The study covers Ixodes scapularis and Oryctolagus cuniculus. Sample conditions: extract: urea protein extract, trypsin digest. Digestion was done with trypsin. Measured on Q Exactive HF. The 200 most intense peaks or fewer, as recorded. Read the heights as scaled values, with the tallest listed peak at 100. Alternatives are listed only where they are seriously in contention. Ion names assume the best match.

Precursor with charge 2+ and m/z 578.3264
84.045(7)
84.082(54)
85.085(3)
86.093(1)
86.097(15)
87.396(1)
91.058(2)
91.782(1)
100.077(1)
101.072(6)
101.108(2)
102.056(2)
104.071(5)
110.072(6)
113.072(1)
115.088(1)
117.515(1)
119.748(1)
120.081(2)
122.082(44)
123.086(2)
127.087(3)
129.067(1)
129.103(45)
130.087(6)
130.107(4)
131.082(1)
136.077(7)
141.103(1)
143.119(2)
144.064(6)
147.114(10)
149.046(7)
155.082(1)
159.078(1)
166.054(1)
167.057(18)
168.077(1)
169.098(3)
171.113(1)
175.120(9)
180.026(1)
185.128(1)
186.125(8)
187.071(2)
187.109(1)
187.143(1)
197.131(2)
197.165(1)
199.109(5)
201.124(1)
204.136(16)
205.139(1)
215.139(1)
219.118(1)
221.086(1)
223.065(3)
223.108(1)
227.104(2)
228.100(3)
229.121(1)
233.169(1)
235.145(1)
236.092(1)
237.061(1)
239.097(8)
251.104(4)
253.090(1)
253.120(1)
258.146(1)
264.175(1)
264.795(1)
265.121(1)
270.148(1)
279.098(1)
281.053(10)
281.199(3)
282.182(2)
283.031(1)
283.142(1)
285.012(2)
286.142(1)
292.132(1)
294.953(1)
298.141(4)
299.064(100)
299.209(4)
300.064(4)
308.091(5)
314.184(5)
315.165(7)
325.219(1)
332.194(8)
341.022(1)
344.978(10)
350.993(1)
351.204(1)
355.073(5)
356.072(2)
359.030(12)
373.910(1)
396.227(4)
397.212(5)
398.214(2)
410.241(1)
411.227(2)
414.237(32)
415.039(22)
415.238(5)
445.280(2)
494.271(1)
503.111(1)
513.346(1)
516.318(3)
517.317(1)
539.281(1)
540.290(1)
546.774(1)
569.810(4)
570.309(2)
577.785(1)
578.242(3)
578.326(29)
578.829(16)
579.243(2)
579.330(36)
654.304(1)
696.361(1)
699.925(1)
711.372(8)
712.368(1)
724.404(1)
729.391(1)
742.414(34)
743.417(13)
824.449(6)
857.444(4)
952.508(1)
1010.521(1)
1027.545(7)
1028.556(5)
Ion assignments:
y1 +K 147.114
y2 +G 204.136
y3 +Q 332.194
y4 +L 445.280
y5 +A 516.318
y7 +PE 742.414
y8 +D 857.444
y10 +GL 1027.545
b2 +KG 186.125
b3 +L 299.209
b4 +D 414.237
b7 +PEA 711.372
b8 +L 824.449
b9 +Q 952.508
y1-18 129.103
y1-17 130.087
y2-17 187.109
y3-18 314.184
y3-17 315.165
y7-18 724.404
y10-17 1010.521
b2-17 169.098
b3-18 281.199
b3-17 282.182
b4-18 396.227
b4-17 397.212
a1 101.108
prec-17(2+) 569.810
prec(2+) 578.326
int GLD 286.142
int PEA 298.141
int PEAL 411.227
imm E-18 84.045
imm K-17 84.082
imm L/I 86.097
imm Q 101.072
imm E 102.056
imm K-17 13C 85.085
y1-18 13C 130.107
y2 13C 205.139
b4-17 13C 398.214
b4 13C 415.238
y5 13C 517.317
prec-17(2+) 13C 570.309
prec(2+) 13C 578.829
y7 13C 743.417
y10 13C 1028.556
Peptide matches:
1. KGLDPEALQGK [near certain]
Chemical formula: C50H86N14O17; Theoretical neutral mass: 1154.6295 Da; Share of listed intensity explained: 49%; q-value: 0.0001; Neutral mass: 1154.638 Da; Residues the ladder does not order: P5-E6